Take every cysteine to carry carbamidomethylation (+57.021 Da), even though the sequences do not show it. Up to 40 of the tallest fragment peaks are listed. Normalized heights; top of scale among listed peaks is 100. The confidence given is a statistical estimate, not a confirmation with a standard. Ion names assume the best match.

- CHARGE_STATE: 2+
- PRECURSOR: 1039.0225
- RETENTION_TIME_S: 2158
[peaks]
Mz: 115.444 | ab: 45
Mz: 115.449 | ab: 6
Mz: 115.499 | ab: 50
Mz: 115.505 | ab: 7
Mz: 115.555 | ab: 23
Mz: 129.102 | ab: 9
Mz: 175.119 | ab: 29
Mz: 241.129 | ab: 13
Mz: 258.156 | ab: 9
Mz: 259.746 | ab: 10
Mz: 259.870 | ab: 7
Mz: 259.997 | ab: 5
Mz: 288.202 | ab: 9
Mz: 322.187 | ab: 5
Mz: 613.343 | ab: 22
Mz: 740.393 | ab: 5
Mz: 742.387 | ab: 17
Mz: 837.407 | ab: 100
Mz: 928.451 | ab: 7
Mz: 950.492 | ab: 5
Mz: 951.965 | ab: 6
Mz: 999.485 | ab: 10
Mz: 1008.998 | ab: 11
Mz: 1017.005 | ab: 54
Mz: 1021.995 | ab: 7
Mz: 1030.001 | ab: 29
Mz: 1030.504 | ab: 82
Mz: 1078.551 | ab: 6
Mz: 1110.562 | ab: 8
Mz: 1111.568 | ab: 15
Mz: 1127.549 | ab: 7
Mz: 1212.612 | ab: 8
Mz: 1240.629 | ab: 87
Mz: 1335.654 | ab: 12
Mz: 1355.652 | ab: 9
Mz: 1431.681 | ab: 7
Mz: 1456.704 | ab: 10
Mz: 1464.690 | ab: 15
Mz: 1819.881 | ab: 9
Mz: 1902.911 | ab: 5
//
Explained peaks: [(175.119, "y1 +R"), (322.187, "y2 +F"), (613.343, "y4 +YK"), (742.387, "y5 +E"), (928.451, "y7 +GE"), (999.485, "y8 +A"), (1127.549, "y9 +Q"), (1240.629, "y10 +L"), (1355.652, "y11 +D"), (1456.704, "y12 +T"), (1819.881, "y15 +YTV"), (258.156, "b2 +TR"), (837.407, "b7"), (950.492, "b8 +L"), (1078.551, "b9 +Q"), (1335.654, "b12 +AGE"), (1464.690, "b13 +E"), (1902.911, "b16 +YKF"), (951.965, "b16++"), (241.129, "b2-NH3"), (1030.504, "parent-NH3++")]
Assignment: TRYTVTDLQAGEEYKFR, probability 0.99
Modified residues: none
Molecular formula: C92H141N25O30
Calculated mass: 2076.0276 Da
Precursor error: +1.4 ppm
Intensity explained: 60%
Bonds covered: 11 of 16
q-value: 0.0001
Protein: Titin (TTN, Q8WZ42)
Protein positions: 29238-29254
Taxon: Homo sapiens
Observed mass: 2076.030 Da
Residues the ladder does not order: T1-R2, Y3-V5, G11-E12, Y14-K15

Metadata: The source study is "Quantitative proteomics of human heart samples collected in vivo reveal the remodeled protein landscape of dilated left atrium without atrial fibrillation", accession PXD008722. The analysed material came from Homo sapiens. Conditions of this sample: material: right atrium biopsy; clinical group: mitral valve regurgitation; fraction: 2. Peptides were generated by digestion with trypsin. MS instrument: Q Exactive | fragmentation: HCD.